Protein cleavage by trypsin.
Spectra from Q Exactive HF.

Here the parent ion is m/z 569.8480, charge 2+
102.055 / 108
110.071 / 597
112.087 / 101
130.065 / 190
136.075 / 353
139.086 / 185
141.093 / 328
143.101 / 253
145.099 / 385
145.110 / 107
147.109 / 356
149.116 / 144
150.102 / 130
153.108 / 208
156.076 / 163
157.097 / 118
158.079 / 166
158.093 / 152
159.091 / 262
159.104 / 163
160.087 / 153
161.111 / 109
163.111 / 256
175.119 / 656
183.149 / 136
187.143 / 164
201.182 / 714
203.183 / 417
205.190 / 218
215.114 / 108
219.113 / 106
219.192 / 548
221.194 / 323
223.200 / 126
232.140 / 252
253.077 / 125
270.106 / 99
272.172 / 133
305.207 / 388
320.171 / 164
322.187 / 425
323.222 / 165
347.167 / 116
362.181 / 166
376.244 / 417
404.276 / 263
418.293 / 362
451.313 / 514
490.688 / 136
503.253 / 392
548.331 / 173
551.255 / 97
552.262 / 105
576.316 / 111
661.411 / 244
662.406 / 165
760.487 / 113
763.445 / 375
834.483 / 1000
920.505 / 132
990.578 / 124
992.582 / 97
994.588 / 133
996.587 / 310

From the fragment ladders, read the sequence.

With a charge of 2+, the precursor at m/z 569.8480 amounts to 1137.681 Da as a neutral molecule.

The y-ion series, read from the C-terminus, with a start of 19.018 (water plus a proton):
y1 175.119: +156.101 = R
y2 232.140: +57.021 = G
y ion 662.406: +430.266 = residues left unassigned
y ion 763.445: +101.039 = T
Final y -> MH+: 375.24 = A with the terminal +304.21

In the b series, reading runs from the N-terminus and begins at a proton (1.007):
b1 376.244: +375.237 = A with the terminal +304.21
b3 548.331: +172.087 = a gap that fits A + T (order open)
b4 661.411: +113.080 = L/I
b5 760.487: +99.076 = V
Difference between MH+ less water and the last b ion: 360.19 = residues left unassigned

The complement of y 662.406 lies 71.04 from b 548.331: A
The complement of y 232.140 lies 147.07 from b 760.487: F

(+304.21)-ATALVFGR matches; calculated mass 1137.681 Da. The mass differences alone cannot distinguish L from I.

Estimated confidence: near certain, 99%
Labelled peaks:
ion	m/z
immonium R-NH3	112.09
y1-NH3	158.09
y1	175.12
y2-NH3	215.11
y2	232.14
y3-NH3	362.18
b1	376.24
b3	548.33
b4	661.41
y6	662.41
b5	760.49
y7	763.45